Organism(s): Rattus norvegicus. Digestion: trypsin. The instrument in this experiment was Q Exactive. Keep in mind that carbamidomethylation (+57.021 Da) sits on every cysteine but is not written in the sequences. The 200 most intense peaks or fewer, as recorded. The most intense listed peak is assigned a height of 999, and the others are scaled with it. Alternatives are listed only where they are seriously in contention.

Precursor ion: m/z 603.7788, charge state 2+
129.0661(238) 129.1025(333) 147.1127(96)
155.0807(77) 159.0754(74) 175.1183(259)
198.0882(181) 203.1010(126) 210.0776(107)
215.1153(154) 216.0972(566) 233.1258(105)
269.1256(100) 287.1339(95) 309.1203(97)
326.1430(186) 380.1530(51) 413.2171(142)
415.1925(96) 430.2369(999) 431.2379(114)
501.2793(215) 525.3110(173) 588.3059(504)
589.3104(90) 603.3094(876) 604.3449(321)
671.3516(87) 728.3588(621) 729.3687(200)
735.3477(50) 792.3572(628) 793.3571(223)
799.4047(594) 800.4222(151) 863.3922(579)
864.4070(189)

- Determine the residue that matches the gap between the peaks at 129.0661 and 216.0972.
  The interval measures 87.0311 and matches serine (S), residue mass 87.0320.

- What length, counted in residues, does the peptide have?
  Residue count: 13.

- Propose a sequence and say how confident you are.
  GASQAGM[Oxidation]SAPGTR
Confidence in the match: near certain

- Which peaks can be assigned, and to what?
  129.0661 = b2+; 155.0807 = int. PG; 159.0754 = int. AS; 175.1183 = y1+; 198.0882 = b3-H2O+; 216.0972 = b3+; 269.1256 = int. ASQ-H2O; 287.1339 = int. ASQ; 326.1430 = b4-H2O+; 413.2171 = y4-NH3+; 415.1925 = b5+; 430.2369 = y4+; 431.2379 = y4+ M+1; 501.2793 = y5+; 588.3059 = y6+; 589.3104 = y6+ M+1; 735.3477 = y7+; 792.3572 = y8+; 793.3571 = y8+ M+1; 799.4047 = y9-CH4SO+; 863.3922 = y9+

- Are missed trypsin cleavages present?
  None present.

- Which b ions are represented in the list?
  b2, b3 and b5.

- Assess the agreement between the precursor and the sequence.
  Calculated m/z: 603.7802; error: -2.3 ppm.